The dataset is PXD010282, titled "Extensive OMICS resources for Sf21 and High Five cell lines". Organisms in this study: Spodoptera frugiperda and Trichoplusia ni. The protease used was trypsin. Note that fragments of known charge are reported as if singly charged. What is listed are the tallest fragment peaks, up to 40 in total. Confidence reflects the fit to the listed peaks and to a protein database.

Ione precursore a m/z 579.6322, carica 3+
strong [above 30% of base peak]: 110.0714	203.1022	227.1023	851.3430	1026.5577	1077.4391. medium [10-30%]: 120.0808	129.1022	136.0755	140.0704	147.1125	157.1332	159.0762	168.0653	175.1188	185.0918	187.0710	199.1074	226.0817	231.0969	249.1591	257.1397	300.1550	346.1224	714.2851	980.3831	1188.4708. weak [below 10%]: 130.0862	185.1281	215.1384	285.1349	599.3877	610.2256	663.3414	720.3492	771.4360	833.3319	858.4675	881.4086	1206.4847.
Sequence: ENQPEIPASPIREEK
ID confidence: good
Modified residues: none | Chemical formula: C74H121N21O27 | Theoretical neutral mass: 1735.8741 Da | Error: +0.4 ppm | Explained intensity: 23% | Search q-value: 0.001 | Protein: PAXIP1-associated glutamate-rich protein 1A (LOC118262884, A0A2H1V2R8) | Position in protein: 71-85 | Protein's organism: Spodoptera frugiperda | Observed mass: 1735.875 Da | Order not fixed by the main ion series: E1-I6, P7-A8, P10-R12
Interpreted peaks:
147.11,y1 +K
203.10,y3++ +EE
771.44,y6 +PIR
858.47,y7 +S
1026.56,y9 +PA
129.10,y1-H2O
130.09,y1-NH3
226.08,b2-H2O